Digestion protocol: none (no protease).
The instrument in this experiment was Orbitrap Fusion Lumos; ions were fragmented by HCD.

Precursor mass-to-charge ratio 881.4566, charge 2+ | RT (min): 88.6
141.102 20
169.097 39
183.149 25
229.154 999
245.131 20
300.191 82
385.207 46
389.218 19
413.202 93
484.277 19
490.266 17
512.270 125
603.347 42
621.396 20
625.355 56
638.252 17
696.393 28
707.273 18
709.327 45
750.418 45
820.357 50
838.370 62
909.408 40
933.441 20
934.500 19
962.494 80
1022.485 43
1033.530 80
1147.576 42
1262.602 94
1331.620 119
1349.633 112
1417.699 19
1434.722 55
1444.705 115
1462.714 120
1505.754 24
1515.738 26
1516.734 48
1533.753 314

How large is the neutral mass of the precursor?
1760.899 Da, found by subtracting 1.00728 from the m/z and multiplying the difference by 2.

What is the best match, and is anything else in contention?
(pyro)-QSTLVIAEHANDSLAPI (prob. 0.99)

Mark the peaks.
141.10 internal AP-CO, 169.10 internal AP, 229.15 y2, 300.19 y3, 385.21 a4, 413.20 b4, 484.28 a5, 512.27 b5, 625.36 b6, 696.39 b7, 934.50 a9, 962.49 b9, 1033.53 b10, 1147.58 b11, 1262.60 b12, 1331.62 b13-H2O, 1349.63 b13, 1434.72 a14, 1444.71 b14-H2O, 1462.71 b14, 1505.75 a15, 1515.74 b15-H2O, 1516.73 b15-NH3, 1533.75 b15

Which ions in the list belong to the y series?
y2 and y3.